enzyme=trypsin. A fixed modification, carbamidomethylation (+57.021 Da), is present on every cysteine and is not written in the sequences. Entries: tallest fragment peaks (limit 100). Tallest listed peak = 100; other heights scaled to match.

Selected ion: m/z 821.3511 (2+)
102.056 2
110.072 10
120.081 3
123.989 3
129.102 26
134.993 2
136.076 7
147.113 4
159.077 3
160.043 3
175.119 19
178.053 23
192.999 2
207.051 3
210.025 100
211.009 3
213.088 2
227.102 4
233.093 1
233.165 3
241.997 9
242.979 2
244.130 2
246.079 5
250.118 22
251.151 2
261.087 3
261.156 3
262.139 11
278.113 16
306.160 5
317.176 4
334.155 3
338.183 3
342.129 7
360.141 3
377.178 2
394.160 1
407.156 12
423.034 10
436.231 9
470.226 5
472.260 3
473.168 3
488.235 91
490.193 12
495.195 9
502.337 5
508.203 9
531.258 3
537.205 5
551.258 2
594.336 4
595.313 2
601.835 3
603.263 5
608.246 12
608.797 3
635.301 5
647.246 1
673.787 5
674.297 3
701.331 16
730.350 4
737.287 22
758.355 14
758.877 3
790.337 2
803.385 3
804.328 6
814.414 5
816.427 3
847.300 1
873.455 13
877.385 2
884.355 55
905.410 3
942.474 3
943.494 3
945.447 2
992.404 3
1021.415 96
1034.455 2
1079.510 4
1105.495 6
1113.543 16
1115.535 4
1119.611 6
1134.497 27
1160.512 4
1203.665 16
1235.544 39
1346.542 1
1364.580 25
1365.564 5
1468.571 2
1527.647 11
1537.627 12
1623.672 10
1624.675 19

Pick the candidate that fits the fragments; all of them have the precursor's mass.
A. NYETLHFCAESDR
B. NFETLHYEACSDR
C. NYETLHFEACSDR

The answer is C. b and y ions with a match: 14 for A, 9 for B and 17 for C.

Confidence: almost certain, 99%
Matched peaks: 102.056 [imm. E] | 110.072 [imm. H] | 120.081 [imm. F] | 136.076 [imm. Y] | 175.119 [y1+] | 250.118 [a2+] | 251.151 [LH internal] | 261.087 [b2-NH3+] | 278.113 [b2+] | 360.141 [y6-H2O++] | 377.178 [y3+] | 394.160 [YET internal] | 407.156 [b3+] | 490.193 [b4-H2O+] | 508.203 [b4+] | 537.205 [y4+] | 608.246 [y5+] | 673.787 [y11-H2O++] | 737.287 [y6+] | 884.355 [y7+] | 905.410 [b7+] | 1021.415 [y8+] | 1034.455 [b8+] | 1105.495 [b9+] | 1134.497 [y9+] | 1235.544 [y10+] | 1364.580 [y11+] | 1527.647 [y12+]